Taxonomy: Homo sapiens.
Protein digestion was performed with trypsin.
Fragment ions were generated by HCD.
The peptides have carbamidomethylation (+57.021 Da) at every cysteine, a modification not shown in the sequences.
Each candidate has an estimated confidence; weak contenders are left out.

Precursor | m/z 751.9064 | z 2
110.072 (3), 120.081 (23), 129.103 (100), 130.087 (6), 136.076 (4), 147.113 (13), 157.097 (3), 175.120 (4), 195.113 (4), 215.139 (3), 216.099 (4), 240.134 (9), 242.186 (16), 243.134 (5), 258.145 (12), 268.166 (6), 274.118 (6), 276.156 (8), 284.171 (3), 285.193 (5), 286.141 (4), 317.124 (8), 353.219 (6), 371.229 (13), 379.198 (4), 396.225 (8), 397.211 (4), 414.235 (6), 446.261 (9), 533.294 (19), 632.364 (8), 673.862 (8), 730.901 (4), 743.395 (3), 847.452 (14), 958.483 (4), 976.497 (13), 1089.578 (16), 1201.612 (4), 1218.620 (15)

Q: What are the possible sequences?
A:
1) [Carbamyl]-LKELESQVSGLEK [near certain]

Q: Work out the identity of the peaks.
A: 129.10 (a1), 130.09 (y1-NH3), 147.11 (y1), 157.10 (b1), 215.14 (internal EL-CO), 216.10 (internal SQ), 243.13 (internal EL), 258.15 (y2-H2O), 268.17 (b2-NH3), 276.16 (y2), 285.19 (b2), 371.23 (y3-H2O), 396.23 (b3-H2O), 397.21 (b3-NH3), 414.24 (b3), 446.26 (y4), 533.29 (y5), 632.36 (y6), 673.86 (y12^2), 743.40 (b6), 847.45 (y8), 958.48 (y9-H2O), 976.50 (y9), 1089.58 (y10), 1218.62 (y11)

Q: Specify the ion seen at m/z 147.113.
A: m/z 147.113 is identified as y1, representing the last residue (K), charge 1+.